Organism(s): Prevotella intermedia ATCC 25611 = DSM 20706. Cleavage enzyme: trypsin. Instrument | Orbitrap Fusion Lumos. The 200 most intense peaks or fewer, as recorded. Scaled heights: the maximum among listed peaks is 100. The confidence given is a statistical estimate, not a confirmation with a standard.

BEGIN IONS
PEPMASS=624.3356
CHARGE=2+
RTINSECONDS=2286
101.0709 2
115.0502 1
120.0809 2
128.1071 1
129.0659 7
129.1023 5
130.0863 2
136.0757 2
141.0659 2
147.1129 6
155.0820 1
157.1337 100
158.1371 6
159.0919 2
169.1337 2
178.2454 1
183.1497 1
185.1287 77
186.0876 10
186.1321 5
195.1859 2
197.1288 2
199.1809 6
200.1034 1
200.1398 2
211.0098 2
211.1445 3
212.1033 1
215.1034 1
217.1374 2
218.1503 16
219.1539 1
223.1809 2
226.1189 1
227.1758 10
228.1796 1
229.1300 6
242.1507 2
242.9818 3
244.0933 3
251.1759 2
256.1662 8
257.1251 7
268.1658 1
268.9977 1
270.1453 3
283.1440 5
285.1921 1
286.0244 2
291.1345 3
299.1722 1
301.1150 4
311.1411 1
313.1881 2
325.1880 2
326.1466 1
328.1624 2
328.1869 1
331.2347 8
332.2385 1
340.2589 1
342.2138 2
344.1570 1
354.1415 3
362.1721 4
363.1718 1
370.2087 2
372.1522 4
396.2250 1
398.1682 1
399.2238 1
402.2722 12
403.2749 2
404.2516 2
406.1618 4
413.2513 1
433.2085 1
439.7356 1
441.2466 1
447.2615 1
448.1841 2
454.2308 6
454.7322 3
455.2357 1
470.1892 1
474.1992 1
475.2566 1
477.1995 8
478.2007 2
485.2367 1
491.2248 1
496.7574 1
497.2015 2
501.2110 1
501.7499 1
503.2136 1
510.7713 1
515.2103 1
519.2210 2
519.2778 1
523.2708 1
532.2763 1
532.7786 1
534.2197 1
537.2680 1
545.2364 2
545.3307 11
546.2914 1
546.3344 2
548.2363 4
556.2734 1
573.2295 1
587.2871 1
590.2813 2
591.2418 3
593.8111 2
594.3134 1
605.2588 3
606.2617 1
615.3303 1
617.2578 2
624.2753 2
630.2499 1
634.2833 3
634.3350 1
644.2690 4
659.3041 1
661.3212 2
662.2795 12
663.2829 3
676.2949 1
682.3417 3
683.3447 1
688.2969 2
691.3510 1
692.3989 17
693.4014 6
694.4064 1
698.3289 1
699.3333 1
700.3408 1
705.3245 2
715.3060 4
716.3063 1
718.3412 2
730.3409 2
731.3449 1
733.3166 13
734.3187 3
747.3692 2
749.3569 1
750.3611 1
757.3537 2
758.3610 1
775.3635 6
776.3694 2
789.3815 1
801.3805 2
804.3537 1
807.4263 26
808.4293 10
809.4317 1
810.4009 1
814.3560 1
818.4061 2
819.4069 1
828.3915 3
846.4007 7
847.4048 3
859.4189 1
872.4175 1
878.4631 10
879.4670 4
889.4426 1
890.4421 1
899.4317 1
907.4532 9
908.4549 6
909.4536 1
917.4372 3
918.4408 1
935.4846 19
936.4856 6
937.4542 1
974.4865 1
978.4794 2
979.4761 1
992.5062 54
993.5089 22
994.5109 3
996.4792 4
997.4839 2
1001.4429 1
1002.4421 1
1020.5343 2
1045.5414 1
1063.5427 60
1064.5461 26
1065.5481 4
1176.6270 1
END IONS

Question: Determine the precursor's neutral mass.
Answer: 1246.657 Da [(m/z − 1.00728) × 2].

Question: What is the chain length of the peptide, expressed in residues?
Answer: The peptide has 13 residues.

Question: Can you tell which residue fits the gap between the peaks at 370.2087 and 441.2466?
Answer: Gap 71.0379: alanine (A), residue mass 71.0371.

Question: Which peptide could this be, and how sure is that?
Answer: ALAGGADFE[+14.0157]AIAK
Match probability: 0.90

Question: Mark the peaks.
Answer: [(147.1129, "y1"), (218.1503, "y2"), (331.2347, "y3"), (402.2722, "y4"), (545.3307, "y5"), (692.3989, "y6"), (807.4263, "y7"), (878.4631, "y8"), (439.7356, "y8²⁺"), (935.4846, "y9"), (992.5062, "y10"), (496.7574, "y10²⁺"), (1063.5427, "y11"), (532.2763, "y11²⁺"), (1176.6270, "y12"), (185.1287, "b2"), (256.1662, "b3"), (313.1881, "b4"), (370.2087, "b5"), (441.2466, "b6"), (556.2734, "b7"), (846.4007, "b9"), (917.4372, "b10"), (129.1023, "y1-H2O"), (130.0863, "y1-NH3"), (200.1398, "y2-H2O"), (1045.5414, "y11-H2O"), (523.2708, "y11-H2O²⁺"), (828.3915, "b9-H2O"), (899.4317, "b10-H2O"), (157.1337, "a2"), (285.1921, "a4"), (342.2138, "a5"), (413.2513, "a6"), (818.4061, "a9"), (889.4426, "a10"), (615.3303, "prec-H2O²⁺"), (101.0709, "internal AG-CO"), (115.0502, "internal GG"), (129.0659, "internal AG"), (186.0876, "internal AGG"), (215.1034, "internal E[+14.0157]A"), (242.1507, "internal LAG"), (244.0933, "internal GAD"), (257.1251, "internal AGGA"), (291.1345, "internal FE[+14.0157]"), (299.1722, "internal LAGG"), (301.1150, "internal GGAD"), (328.1869, "internal E[+14.0157]AI"), (362.1721, "internal FE[+14.0157]A"), (399.2238, "internal E[+14.0157]AIA"), (406.1618, "internal DFE[+14.0157]"), (475.2566, "internal FE[+14.0157]AI"), (477.1995, "internal ADFE[+14.0157]"), (120.0809, "imm F"), (158.1371, "a2+i"), (186.1321, "b2+i"), (219.1539, "y2+i"), (332.2385, "y3+i"), (363.1718, "internal FE[+14.0157]A+i"), (403.2749, "y4+i"), (478.2007, "internal ADFE[+14.0157]+i"), (532.7786, "y11²⁺+i"), (546.3344, "y5+i"), (693.4014, "y6+i"), (694.4064, "y6+2i"), (808.4293, "y7+i"), (809.4317, "y7+2i"), (819.4069, "a9+i"), (847.4048, "b9+i"), (879.4670, "y8+i"), (890.4421, "a10+i"), (918.4408, "b10+i"), (936.4856, "y9+i"), (993.5089, "y10+i"), (994.5109, "y10+2i"), (1064.5461, "y11+i"), (1065.5481, "y11+2i")]

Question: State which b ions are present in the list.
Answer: b2, b3, b4, b5, b6, b7, b9 and b10.